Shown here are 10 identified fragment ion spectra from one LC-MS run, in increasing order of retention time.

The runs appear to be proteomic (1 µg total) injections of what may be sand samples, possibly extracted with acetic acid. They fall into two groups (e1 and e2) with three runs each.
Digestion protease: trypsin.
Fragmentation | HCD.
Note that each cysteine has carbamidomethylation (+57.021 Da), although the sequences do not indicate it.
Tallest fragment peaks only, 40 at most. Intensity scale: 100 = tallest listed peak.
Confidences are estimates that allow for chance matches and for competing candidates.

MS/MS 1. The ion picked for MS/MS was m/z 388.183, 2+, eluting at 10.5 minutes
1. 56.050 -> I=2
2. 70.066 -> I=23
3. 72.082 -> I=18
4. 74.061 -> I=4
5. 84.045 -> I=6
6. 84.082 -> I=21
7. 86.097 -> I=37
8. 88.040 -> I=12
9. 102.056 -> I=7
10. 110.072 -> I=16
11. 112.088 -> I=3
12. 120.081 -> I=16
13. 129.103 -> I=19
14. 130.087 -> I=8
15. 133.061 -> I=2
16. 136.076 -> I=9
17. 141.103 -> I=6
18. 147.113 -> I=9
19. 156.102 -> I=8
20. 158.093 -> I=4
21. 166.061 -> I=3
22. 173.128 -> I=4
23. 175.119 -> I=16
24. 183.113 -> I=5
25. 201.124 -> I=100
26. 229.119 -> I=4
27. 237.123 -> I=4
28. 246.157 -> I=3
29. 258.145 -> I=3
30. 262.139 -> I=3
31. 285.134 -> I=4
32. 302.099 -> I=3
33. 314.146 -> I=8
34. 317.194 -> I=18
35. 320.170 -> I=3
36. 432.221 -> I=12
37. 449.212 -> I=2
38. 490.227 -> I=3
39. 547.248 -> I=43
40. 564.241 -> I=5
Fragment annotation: 175.119 [y1 +R] | 246.157 [y2 +A] | 317.194 [y3 +A] | 432.221 [y4 +D] | 547.248 [y5 +D] | 229.119 [b2 +DI] | 158.093 [y1-NH3] | 88.040 [a1] | 201.124 [a2] | 302.099 [int. DDA] | 86.097 [imm. L/I] | 112.088 [imm. R-NH3]
Putative IDs:
* DIDDAAR (very strong)
Monoisotopic mass: 774.3508 Da; Bond coverage: 5 of 6; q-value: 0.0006

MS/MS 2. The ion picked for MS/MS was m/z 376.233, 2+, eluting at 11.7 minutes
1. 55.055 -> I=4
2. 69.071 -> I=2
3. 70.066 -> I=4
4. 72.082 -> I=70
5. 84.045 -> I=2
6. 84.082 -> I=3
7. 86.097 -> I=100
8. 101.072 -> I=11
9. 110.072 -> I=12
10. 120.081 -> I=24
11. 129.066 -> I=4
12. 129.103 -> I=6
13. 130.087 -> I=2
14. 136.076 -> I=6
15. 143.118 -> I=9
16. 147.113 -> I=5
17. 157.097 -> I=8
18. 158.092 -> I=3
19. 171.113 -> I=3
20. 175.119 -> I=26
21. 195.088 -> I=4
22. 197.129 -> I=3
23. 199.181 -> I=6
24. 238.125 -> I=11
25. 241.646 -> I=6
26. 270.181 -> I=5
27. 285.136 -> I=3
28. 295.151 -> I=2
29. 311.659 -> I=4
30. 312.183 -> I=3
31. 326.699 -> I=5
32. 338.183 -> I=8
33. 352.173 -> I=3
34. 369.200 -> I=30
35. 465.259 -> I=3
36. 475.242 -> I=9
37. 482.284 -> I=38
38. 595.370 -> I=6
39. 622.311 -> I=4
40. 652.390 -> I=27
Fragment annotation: 175.119 [y1 +R] | 369.200 [y3 +GH] | 482.284 [y4 +I] | 241.646 [y4++] | 595.370 [y5 +I] | 652.390 [y6 +G] | 326.699 [y6++] | 157.097 [b2 +VG] | 270.181 [b3 +I] | 158.092 [y1-NH3] | 295.151 [y2-NH3] | 352.173 [y3-NH3] | 465.259 [y4-NH3] | 129.103 [a2] | 143.118 [int. GI-CO] | 171.113 [int. GI] | 195.088 [int. GH] | 72.082 [imm. V] | 86.097 [imm. L/I] | 110.072 [imm. H]
Putative IDs:
* VGIIGHR (very strong)
Monoisotopic mass: 750.4501 Da; Bond coverage: 5 of 6; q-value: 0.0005

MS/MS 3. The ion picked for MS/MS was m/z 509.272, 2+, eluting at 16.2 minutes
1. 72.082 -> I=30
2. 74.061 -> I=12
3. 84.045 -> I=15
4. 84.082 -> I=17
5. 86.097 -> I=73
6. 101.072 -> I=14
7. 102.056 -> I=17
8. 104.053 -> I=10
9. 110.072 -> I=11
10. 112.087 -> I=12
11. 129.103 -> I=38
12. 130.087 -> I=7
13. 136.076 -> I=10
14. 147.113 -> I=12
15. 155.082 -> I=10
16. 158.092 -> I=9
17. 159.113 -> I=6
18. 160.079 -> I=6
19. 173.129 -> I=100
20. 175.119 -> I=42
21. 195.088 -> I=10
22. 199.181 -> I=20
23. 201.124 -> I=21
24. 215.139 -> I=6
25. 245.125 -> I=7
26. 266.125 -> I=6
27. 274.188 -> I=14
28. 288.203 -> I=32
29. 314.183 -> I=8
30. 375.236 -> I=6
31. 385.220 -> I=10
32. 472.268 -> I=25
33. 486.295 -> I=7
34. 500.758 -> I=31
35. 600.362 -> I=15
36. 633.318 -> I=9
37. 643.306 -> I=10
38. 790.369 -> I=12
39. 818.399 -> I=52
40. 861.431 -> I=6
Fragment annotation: 175.119 [y1 +R] | 375.236 [y3 +LS] | 633.318 [y5 +EE] | 861.431 [y7 +LD] | 385.220 [b3 +RLD] | 643.306 [b5 +EE] | 158.092 [y1-NH3] | 245.125 [y2-NH3] | 500.758 [precursor-NH3++] | 84.045 [imm. E-H2O] | 86.097 [imm. L/I] | 102.056 [imm. E] | 112.087 [imm. R-NH3]
Putative IDs:
* RLDEELSR (very strong)
Monoisotopic mass: 1016.5251 Da; Bond coverage: 4 of 7; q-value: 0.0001

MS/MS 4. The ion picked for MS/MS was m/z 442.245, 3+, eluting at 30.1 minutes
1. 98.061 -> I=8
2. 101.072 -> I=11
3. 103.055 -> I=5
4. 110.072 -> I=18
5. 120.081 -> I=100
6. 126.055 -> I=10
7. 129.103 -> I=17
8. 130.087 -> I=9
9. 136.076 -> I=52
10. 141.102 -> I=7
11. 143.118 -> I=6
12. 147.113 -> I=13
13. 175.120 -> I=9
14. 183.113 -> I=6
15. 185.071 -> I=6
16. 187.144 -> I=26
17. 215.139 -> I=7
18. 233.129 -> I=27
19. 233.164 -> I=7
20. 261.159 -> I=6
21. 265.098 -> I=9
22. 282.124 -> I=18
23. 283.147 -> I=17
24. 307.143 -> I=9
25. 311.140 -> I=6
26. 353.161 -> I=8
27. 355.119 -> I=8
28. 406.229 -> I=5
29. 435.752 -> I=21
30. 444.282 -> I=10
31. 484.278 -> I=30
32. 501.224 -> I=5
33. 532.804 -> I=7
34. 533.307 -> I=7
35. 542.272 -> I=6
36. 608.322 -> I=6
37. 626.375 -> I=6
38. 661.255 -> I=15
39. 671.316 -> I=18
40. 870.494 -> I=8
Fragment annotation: 147.113 [y1 +K] | 406.229 [y4 +ATS] | 608.322 [y6 +TT] | 261.159 [b2 +LF] | 129.103 [y1-H2O] | 130.087 [y1-NH3] | 233.164 [a2] | 101.072 [imm. Q] | 120.081 [imm. F]
Putative IDs:
* LFASQVATTATSK (strong)
* PYPPPFPTRPR (very weak)
Monoisotopic mass: 1323.7034 Da; Bond coverage: 4 of 12; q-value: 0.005

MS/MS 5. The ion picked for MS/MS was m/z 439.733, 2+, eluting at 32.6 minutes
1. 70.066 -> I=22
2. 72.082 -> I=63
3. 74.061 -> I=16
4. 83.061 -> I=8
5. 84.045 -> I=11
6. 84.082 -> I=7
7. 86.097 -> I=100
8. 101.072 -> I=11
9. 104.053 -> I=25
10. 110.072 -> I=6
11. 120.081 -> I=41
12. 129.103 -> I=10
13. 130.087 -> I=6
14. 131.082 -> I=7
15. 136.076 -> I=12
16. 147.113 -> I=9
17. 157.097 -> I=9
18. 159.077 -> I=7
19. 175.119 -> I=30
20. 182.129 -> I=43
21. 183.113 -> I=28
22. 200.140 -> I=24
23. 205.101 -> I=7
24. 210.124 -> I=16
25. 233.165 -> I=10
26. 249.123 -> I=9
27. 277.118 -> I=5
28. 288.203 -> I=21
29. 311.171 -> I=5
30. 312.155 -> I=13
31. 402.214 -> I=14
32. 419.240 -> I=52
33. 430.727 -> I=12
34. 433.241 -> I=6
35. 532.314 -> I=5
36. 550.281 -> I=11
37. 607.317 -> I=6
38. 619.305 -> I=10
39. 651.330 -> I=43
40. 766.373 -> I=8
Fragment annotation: 175.119 [y1 +R] | 419.240 [y3 +PF] | 550.281 [y4 +M] | 651.330 [y5 +T] | 402.214 [y3-NH3] | 210.124 [b2-H2O] | 311.171 [b3-H2O] | 312.155 [b3-NH3] | 101.072 [a1] | 200.140 [a2] | 430.727 [precursor-H2O++] | 70.066 [imm. P] | 72.082 [imm. V] | 74.061 [imm. T] | 84.045 [imm. Q-NH3] | 104.053 [imm. M] | 120.081 [imm. F]
Putative IDs:
* QVTMPFR (very strong)
Monoisotopic mass: 877.4480 Da; Bond coverage: 4 of 6; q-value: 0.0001

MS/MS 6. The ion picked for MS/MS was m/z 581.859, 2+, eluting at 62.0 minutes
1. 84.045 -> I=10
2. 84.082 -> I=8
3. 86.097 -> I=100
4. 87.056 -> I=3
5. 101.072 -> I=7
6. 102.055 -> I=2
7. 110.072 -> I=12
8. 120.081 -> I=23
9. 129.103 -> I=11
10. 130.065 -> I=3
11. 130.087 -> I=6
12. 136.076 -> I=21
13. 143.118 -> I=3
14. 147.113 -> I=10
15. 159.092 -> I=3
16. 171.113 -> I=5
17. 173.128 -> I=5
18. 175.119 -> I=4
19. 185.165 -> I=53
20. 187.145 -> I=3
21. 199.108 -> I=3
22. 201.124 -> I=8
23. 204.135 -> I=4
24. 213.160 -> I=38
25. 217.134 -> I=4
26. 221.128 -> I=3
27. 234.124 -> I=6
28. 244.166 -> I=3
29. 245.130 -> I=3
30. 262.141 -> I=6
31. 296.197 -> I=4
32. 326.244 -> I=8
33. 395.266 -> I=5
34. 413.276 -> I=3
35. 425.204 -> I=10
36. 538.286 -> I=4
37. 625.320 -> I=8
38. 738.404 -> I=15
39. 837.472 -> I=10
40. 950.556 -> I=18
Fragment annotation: 147.113 [y1 +K] | 262.141 [y2 +D] | 425.204 [y3 +Y] | 538.286 [y4 +L] | 625.320 [y5 +S] | 738.404 [y6 +L] | 837.472 [y7 +V] | 950.556 [y8 +L] | 213.160 [b2 +IV] | 326.244 [b3 +L] | 129.103 [y1-H2O] | 130.087 [y1-NH3] | 185.165 [a2] | 173.128 [int. LS-CO] | 201.124 [int. LS] | 413.276 [int. LVLS] | 84.082 [imm. K-NH3] | 86.097 [imm. L/I] | 136.076 [imm. Y]
Putative IDs:
* IVLVLSLYDK (very strong)
Monoisotopic mass: 1161.7009 Da; Bond coverage: 8 of 9; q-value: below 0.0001

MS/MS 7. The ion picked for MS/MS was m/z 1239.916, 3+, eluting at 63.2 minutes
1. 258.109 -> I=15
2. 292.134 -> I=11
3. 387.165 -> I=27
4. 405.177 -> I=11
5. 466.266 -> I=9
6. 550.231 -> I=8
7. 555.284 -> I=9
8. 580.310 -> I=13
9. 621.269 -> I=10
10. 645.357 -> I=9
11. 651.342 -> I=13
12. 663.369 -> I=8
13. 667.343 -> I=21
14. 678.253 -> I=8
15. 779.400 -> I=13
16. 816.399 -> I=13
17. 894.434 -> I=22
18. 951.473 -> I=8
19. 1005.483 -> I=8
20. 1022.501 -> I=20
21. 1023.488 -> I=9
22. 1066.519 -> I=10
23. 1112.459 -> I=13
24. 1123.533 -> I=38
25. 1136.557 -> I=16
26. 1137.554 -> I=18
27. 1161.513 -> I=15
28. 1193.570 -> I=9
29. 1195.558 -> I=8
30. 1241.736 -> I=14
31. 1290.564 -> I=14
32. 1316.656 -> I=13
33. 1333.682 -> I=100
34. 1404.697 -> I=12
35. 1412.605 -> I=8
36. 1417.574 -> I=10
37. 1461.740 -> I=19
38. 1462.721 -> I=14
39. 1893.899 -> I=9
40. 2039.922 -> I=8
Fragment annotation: 466.266 [y4] | 580.310 [y5 +N] | 651.342 [y6 +A] | 779.400 [y7 +Q] | 894.434 [y8 +D] | 1022.501 [y9 +Q] | 1123.533 [y10 +T] | 1333.682 [y12 +PL] | 667.343 [y12++] | 1404.697 [y13 +A] | 1461.740 [y14 +G] | 258.109 [b2 +EQ] | 405.177 [b3 +F] | 1112.459 [b9] | 1005.483 [y9-NH3] | 1316.656 [y12-NH3] | 1023.488 [y20-NH3++] | 1136.557 [y22-NH3++] | 387.165 [b3-H2O] | 550.231 [b4-H2O] | 621.269 [b5-H2O] | 645.357 [int. PYGLLT]
Putative IDs:
* EQFYACAQNPYGLLTGTNNNGAPLTQDQANGYVK (strong)
Monoisotopic mass: 3716.7165 Da; Bond coverage: 13 of 33; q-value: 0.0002

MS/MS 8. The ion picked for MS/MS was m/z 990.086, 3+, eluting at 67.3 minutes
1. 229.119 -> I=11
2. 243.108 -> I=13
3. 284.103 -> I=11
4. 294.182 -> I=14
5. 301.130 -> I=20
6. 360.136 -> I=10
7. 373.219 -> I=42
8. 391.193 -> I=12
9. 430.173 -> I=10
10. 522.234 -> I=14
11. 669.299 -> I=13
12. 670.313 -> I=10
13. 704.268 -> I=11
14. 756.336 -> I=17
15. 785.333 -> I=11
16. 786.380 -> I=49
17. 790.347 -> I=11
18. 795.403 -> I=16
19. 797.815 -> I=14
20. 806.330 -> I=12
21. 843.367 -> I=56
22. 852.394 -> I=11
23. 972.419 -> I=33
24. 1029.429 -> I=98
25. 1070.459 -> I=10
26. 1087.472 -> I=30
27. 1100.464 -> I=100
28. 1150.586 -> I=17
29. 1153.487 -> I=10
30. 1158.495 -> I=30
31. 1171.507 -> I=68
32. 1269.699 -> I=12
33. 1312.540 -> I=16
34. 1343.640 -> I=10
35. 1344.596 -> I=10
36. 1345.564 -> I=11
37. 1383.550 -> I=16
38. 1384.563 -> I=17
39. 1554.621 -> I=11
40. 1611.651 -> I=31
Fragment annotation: 391.193 [y3 +TDR] | 522.234 [y4 +M] | 669.299 [y5 +F] | 756.336 [y6 +S] | 843.367 [y7 +S] | 972.419 [y8 +E] | 1029.429 [y9 +G] | 1100.464 [y10 +A] | 1171.507 [y11 +A] | 360.136 [b2 +(ac)-MW] | 704.268 [b5 +NET] | 1312.540 [b10] | 1383.550 [b11 +A] | 1554.621 [b13 +GN] | 1611.651 [b14 +G] | 806.330 [b14++] | 1153.487 [y11-H2O] | 785.333 [b6-H2O] | 797.815 [b14-NH3++] | 229.119 [int. VE] | 243.108 [int. NAG] | 301.130 [int. WN] | 430.173 [int. WNE] | 1384.563 [b11 isotope]
Putative IDs:
* (ac)-MWNETVEHENAGNGWAAGESSFMTDR (very strong)
Monoisotopic mass: 2967.2188 Da; Bond coverage: 15 of 25; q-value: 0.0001

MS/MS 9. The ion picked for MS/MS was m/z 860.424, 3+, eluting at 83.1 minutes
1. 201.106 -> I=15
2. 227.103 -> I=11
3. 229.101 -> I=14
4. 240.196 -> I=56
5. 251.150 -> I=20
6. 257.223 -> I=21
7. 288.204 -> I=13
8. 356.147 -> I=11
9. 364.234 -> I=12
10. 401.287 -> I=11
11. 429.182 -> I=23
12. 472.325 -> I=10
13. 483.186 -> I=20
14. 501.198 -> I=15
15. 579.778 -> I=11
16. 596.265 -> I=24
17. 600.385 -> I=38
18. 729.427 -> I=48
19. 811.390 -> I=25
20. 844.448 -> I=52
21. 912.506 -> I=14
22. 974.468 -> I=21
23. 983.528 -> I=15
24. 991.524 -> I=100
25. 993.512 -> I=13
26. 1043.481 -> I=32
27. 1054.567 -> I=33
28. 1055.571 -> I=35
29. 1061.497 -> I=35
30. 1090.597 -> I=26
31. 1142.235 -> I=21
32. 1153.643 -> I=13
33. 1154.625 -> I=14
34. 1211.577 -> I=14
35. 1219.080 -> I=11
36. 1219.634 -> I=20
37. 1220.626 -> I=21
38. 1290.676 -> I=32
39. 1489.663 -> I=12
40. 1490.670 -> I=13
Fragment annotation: 288.204 [y2 +LR] | 401.287 [y3 +L] | 472.325 [y4 +A] | 600.385 [y6 +GA] | 729.427 [y7 +E] | 844.448 [y8 +D] | 991.524 [y9 +F] | 1090.597 [y10 +V] | 1219.634 [y11 +E] | 1290.676 [y12 +A] | 251.150 [b2 +IH] | 364.234 [b3 +L] | 811.390 [b8] | 974.468 [b9 +Y] | 1061.497 [b10 +S] | 579.778 [b11++ +P] | 1489.663 [b14 +MAE] | 1043.481 [b10-H2O] | 201.106 [int. PM-CO] | 229.101 [int. PM] | 429.182 [int. PMAE] | 1490.670 [b14 isotope]
Putative IDs:
* IHLTGSSDYSPMAEVFDEGAALLR (very strong)
Monoisotopic mass: 2578.2374 Da; Bond coverage: 16 of 23; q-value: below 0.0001

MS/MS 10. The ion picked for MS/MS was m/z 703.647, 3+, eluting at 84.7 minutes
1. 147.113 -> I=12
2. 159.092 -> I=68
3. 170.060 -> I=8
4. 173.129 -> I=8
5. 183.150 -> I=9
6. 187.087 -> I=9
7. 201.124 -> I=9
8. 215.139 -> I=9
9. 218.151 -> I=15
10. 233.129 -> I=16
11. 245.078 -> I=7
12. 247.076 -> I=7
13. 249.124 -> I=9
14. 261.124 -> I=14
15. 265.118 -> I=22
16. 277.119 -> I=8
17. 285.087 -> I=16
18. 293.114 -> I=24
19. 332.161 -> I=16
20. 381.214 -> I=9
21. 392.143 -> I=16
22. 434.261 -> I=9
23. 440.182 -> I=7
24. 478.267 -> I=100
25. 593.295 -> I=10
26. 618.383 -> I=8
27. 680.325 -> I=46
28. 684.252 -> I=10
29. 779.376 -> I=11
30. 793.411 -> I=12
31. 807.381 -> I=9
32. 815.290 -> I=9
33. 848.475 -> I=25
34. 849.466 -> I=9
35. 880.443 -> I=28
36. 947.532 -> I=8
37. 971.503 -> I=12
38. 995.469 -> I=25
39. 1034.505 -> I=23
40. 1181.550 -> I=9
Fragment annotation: 147.113 [y1 +K] | 218.151 [y2 +A] | 381.214 [y3 +Y] | 478.267 [y4 +P] | 593.295 [y5 +D] | 680.325 [y6 +S] | 793.411 [y7 +L] | 880.443 [y8 +S] | 995.469 [y9 +D] | 1181.550 [y10 +W] | 293.114 [b2 +YE] | 440.182 [b3 +F] | 684.252 [b5 +ED] | 815.290 [b6 +M] | 201.124 [y2-NH3] | 265.118 [a2] | 233.129 [int. PY-CO] | 245.078 [int. ED] | 247.076 [int. DM] | 249.124 [int. EF-CO] | 261.124 [int. PY] | 277.119 [int. EF] | 332.161 [int. PYA] | 392.143 [int. FED] | 159.092 [imm. W]
Putative IDs:
* YEFEDMLWDSLSDPYAK (very strong)
Monoisotopic mass: 2107.9085 Da; Bond coverage: 14 of 16; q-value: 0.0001